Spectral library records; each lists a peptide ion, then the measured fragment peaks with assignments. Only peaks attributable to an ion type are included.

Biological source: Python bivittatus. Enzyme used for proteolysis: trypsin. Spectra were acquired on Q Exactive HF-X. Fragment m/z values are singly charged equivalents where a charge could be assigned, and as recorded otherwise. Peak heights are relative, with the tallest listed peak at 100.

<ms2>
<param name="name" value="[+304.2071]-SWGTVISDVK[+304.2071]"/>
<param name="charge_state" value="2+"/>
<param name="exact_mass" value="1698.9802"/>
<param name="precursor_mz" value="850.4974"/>
<mz>305.2145 364.2518 392.2465 451.3202 550.3354 550.3888 560.3173 578.3267 635.3474 665.4155 708.4029 718.3847 736.3954 752.4481 807.4708 817.4535 835.4641 865.5318 948.5469 964.6010 1017.5718 1035.5813 1122.6704 1132.5964</mz>
<I>38 12 73 84 16 100 8 26 24 15 14 12 59 78 19 20 33 25 22 8 4 18 29 9</I>
<ann>"intact tag" "a1" "b1" "y1" "a2" "y2" "b2-18" "b2" "b3" "y3" "a4" "b4-18" "b4" "y4" "a5" "b5-18" "b5" "y5" "b6" "y6" "b7-18" "b7" "y8" "b8-18"</ann>
</ms2>
Estimated confidence: 99%

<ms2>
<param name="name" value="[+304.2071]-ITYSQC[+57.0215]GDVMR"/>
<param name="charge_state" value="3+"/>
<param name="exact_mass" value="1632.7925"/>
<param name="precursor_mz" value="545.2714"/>
<mz>136.0757 158.0924 175.1189 198.0873 216.0978 218.0595 233.0919 251.1024 272.1238 289.1328 305.2142 306.1592 333.0861 390.3034 405.2277 418.2984 432.1549 491.3513 501.3355 519.3462 520.2551 577.2762 654.4150 664.3992 682.4095 720.2798 737.3068 741.4465 751.4307 769.4418 847.3539 848.3387 865.3649 879.4884 897.5000 935.3715 952.3973</mz>
<I>100 6 29 3 10 2 3 2 5 11 12 13 16 18 43 57 3 4 38 84 10 53 12 10 30 5 71 3 17 14 11 22 13 5 5 3 12</I>
<ann>"imm(Y)" "y1-17" "y1" "int. SQ-18" "int. SQ" "int. C[+57.0215]G" "int. YS-18" "int. YS" "int. GDV" "y2-17" "intact tag" "y2" "int. C[+57.0215]GD" "a1" "y3" "b1" "int. C[+57.0215]GDV" "a2" "b2-18" "b2" "y4" "y5" "a3" "b3-18" "b3" "y6-17" "y6" "a4" "b4-18" "b4" "y7-18" "y7-17" "y7" "b5-18" "b5" "y8-17" "y8"</ann>
</ms2>
Estimated confidence: 99%

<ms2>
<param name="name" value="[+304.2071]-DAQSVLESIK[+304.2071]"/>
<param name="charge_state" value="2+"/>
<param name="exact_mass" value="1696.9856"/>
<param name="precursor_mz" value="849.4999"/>
<mz>305.2144 420.2413 451.3200 463.2845 491.2783 564.4047 619.3385 651.4373 706.3694 777.4456 780.4793 787.4238 805.4384 840.4974 893.5632 918.5220 992.6343 1047.5641 1079.6614 1116.5778 1134.5974 1229.6750 1247.6833 1278.7625 1697.9954</mz>
<I>23 20 48 3 8 11 14 21 13 7 13 7 18 5 14 18 3 19 9 5 9 7 4 8 100</I>
<ann>"intact tag" "b1" "y1" "a2" "b2" "y2" "b3" "y3" "b4" "a5" "y4" "b5-18" "b5" "parent-18(2+)" "y5" "b6" "y6" "b7" "y7" "b8-18" "b8" "b9-18" "b9" "y9" "parent"</ann>
</ms2>
Estimated confidence: 99%

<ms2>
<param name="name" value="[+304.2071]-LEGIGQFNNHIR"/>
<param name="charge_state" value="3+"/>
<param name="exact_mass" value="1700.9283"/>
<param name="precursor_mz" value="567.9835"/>
<mz>110.0717 120.0810 143.1180 158.0924 171.1127 175.1190 186.0873 251.1514 288.2031 305.2144 390.3038 408.2354 418.2986 425.2622 519.3457 522.2783 539.3052 547.3412 586.3525 604.3629 636.3197 653.3480 689.4520 717.4471 774.4683 783.3893 800.4164 902.5266 911.4503 928.4757 968.4700 985.4962</mz>
<I>24 28 5 3 3 22 8 3 12 10 8 3 26 9 3 3 14 26 2 100 6 28 12 19 18 4 17 5 2 4 7 11</I>
<ann>"imm(H)" "imm(F)" "int. GI-28" "y1-17" "int. GI" "y1" "int. GQ" "int. HI" "y2" "intact tag" "a1" "y3-17" "b1" "y3" "a2" "y4-17" "y4" "b2" "b3-18" "b3" "y5-17" "y5" "a4" "b4" "b5" "y6-17" "y6" "b6" "y7-17" "y7" "y8-17" "y8"</ann>
</ms2>
Estimated confidence: 99%

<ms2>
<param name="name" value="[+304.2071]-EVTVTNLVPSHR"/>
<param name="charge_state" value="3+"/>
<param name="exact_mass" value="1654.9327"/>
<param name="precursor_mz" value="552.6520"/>
<mz>110.0716 158.0923 173.1285 175.1190 183.1129 198.0872 200.1394 201.1233 216.0979 225.0980 228.1344 248.6347 284.1604 295.1511 304.1404 305.2143 312.1778 322.1506 329.1818 382.1831 399.2098 406.2621 434.2571 478.2523 479.2359 496.2627 505.3305 533.3255 578.3033 595.3311 606.3779 616.3624 634.3732 705.4471 708.4156 715.4309 733.4417 805.4319 816.4786 822.4586 834.4891 906.4794 920.5367 923.5057 930.5201 948.5334 1061.6158</mz>
<I>14 3 3 27 7 3 4 3 13 2 2 8 8 5 3 4 5 2 5 3 8 3 23 4 13 100 3 28 2 25 3 39 61 4 12 13 24 2 26 12 16 3 2 11 5 20 6</I>
<ann>"imm(H)" "y1-17" "int. VT-28" "y1" "int. VT-18" "int. TN-18" "int. NL-28" "int. VT" "int. TN" "int. SH" "int. NL" "y4(2+)" "int. VPS" "y2-17" "int. PSH-18" "intact tag" "y2" "int. PSH" "int. TNL" "y3-17" "y3" "a1" "b1" "y4-18" "y4-17" "y4" "a2" "b2" "y5-17" "y5" "a3" "b3-18" "b3" "a4" "y6" "b4-18" "b4" "y7-17" "b5-18" "y7" "b5" "y8-17" "a6" "y8" "b6-18" "b6" "b7"</ann>
</ms2>
Estimated confidence: 99%

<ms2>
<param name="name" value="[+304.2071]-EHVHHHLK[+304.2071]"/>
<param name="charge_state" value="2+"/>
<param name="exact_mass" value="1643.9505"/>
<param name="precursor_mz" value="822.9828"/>
<mz>110.0717 275.1251 305.2145 406.2630 434.2570 451.3198 525.2690 541.2850 543.3209 564.4041 571.3157 606.3586 642.3881 670.3837 701.4628 779.4504 807.4437 813.9749 838.5215 916.5076 944.5011 975.5803 1053.5630 1074.6503 1081.5614 1166.6476 1194.6440 1211.7061 1644.9575</mz>
<I>2 3 4 2 8 16 1 2 2 15 17 2 6 17 26 5 16 3 21 9 18 14 3 2 12 3 8 4 100</I>
<ann>"imm(H)" "int. HH" "intact tag" "a1" "b1" "y1" "int. HHHL" "b6(2+)" "a2" "y2" "b2" "y7(2+)" "a3" "b3" "y3" "a4" "b4" "parent-18(2+)" "y4" "a5" "b5" "y5" "a6" "y6" "b6" "a7" "b7" "y7" "parent"</ann>
</ms2>
Estimated confidence: 99%